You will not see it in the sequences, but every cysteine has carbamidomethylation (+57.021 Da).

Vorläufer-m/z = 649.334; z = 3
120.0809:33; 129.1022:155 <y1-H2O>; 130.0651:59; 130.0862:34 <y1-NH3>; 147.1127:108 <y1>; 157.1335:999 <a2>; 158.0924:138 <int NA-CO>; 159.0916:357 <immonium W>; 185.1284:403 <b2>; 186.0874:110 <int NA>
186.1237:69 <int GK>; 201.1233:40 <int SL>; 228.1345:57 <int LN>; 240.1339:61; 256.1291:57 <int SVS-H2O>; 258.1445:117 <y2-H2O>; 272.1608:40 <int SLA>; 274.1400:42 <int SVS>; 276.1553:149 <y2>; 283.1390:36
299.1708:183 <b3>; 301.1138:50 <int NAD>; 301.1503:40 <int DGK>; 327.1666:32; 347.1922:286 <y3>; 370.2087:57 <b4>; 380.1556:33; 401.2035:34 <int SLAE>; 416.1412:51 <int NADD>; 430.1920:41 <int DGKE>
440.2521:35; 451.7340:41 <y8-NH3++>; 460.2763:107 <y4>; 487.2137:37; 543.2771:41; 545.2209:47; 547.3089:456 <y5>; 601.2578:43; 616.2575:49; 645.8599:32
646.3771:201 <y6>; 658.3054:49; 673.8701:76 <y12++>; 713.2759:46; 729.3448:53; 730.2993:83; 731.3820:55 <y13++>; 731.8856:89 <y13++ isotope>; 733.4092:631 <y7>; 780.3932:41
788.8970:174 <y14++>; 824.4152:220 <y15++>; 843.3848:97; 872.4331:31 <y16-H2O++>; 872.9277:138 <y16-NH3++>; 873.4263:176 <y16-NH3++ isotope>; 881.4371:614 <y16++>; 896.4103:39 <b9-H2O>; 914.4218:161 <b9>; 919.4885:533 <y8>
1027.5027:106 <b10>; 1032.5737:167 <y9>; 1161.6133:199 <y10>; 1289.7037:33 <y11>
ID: ALNADDGKEIWSVSLAEK
Estimated probability: 0.99
Theoretical neutral mass: 1944.9793 Da
Cleavages seen: 16 of 17
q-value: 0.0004
Source protein: Outer membrane protein assembly factor BamB (bamB, P77774)
Taxon: Escherichia coli
Neutral mass: 1944.980 Da
Residues the ladder does not order: A1-L2

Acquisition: The sample material stems from Escherichia coli. Recorded for this sample: run type: fraction series; strain: K12; material: cells; treatment: photo-leucine labelling and in-cell UV crosslinking; dose: 0.75 mM photo-leucine; time: 22 h growth; medium: M9 minimal medium with 0.2% glucose; extract: membrane fraction, crosslinked peptides enriched by SCX and SEC; fraction: SCX20_SEC10. The protease here was trypsin. The mass spectrometer used for acquisition was Orbitrap Fusion Lumos.